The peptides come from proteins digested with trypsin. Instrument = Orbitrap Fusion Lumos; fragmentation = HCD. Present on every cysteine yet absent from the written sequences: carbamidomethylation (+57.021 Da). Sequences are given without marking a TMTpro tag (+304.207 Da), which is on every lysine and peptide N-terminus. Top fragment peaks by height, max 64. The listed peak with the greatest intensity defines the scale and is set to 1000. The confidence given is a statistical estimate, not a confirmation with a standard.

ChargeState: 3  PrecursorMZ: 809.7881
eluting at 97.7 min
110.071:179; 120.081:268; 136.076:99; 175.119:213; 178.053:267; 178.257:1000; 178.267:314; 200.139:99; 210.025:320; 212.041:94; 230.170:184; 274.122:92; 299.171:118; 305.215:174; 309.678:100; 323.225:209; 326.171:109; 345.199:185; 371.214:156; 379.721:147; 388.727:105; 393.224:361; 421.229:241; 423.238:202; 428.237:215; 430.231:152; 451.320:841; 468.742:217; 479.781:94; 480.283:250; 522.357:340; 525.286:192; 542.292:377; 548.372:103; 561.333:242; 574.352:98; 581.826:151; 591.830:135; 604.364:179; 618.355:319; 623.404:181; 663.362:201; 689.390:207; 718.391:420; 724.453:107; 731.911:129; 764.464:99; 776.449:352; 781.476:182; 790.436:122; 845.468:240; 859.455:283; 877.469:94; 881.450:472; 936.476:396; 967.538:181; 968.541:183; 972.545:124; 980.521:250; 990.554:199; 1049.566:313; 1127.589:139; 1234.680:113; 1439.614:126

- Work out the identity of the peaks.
  y1 +K: 451.320
y2 +A: 522.357
y3 +T: 623.404
y4 +T: 724.453
y5 +G: 781.476
y7 +AD: 967.538
b3 +EQT: 663.362
b4 +L: 776.449
b5 +C: 936.476
b6 +I: 1049.566
internal LAN: 299.171
whole tag: 305.215
y7 iso1: 968.541

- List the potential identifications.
  EQTLCILANIADGTTAK
Confidence in the match: 99%

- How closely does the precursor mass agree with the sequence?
  Expected m/z 809.7851; deviation +3.6 ppm.